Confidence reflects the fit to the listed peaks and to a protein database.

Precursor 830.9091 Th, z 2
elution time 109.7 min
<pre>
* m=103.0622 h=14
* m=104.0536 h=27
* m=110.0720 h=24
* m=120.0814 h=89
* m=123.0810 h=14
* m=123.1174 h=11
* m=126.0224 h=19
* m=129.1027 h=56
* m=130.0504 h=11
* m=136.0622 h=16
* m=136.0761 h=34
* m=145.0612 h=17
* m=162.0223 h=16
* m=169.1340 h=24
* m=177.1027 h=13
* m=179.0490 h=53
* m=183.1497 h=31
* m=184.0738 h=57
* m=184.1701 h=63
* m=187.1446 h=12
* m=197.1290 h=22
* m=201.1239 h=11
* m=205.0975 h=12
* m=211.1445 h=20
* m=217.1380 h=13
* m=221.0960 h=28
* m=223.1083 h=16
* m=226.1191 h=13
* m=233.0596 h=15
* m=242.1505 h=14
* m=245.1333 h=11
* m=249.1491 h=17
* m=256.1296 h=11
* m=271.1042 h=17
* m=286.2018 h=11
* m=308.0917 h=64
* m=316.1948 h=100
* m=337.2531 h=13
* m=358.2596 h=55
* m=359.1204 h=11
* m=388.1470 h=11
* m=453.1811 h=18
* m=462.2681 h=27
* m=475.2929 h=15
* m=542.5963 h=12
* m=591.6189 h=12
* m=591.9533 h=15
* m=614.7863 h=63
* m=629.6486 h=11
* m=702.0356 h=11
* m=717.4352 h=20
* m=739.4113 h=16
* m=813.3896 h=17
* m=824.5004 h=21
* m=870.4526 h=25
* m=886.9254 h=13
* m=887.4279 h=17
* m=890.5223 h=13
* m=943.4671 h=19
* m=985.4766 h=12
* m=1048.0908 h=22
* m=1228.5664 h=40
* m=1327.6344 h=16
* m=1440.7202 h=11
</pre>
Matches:
1. [+42.0106]-ADLRQLMDNEVLMA (0.90)
Modified residues: acetylation on the N-terminus; Theoretical neutral mass: 1659.7960 Da; Share of listed intensity explained: 15%; Protein: Microsomal glutathione S-transferase 1 (Mgst1, Q91VS7); Residues: 2-15; Species: Mus musculus; Observed mass: 1659.804 Da
Matched peaks:
221.0960	y2
739.4113	b6
870.4526	b7
985.4766	b8
1228.5664	b10
614.7863	b10²⁺
1327.6344	b11
1440.7202	b12
104.0536	imm M

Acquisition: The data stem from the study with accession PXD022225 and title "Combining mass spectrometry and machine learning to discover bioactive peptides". organism=Mus musculus. No enzymatic digestion preceded the measurement of these peptides. Fragmentation = HCD.